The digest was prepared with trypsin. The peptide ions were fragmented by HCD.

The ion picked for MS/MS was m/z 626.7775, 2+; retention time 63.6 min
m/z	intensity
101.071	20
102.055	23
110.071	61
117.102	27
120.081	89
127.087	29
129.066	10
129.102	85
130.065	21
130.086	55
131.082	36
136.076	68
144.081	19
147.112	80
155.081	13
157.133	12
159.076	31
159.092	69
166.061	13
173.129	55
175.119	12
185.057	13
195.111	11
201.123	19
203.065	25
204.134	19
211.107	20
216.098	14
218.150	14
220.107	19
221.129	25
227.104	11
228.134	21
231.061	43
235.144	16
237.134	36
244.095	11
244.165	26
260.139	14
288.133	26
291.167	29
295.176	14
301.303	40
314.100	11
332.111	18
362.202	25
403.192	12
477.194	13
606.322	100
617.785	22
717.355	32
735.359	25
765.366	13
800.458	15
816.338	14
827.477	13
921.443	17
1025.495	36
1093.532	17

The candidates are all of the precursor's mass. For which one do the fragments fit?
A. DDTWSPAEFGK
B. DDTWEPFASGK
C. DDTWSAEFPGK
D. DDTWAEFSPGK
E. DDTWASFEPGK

B, which is DDTWEPFASGK.

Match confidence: near certain
Peak identities: y6 at 606.322 | imm(F) at 120.081 | y1-H2O at 129.102 | y1 at 147.112 | imm(W) at 159.092 | y1-NH3 at 130.086 | b2 at 231.061 | y7-H2O at 717.355 | y3 at 291.167 | y7 at 735.359 | y4 at 362.202 | a2 at 203.065 | imm(E) at 102.055 | y2 at 204.134 | b3 at 332.111 | y8 at 921.443 | int ASG at 216.098 | b3-H2O at 314.100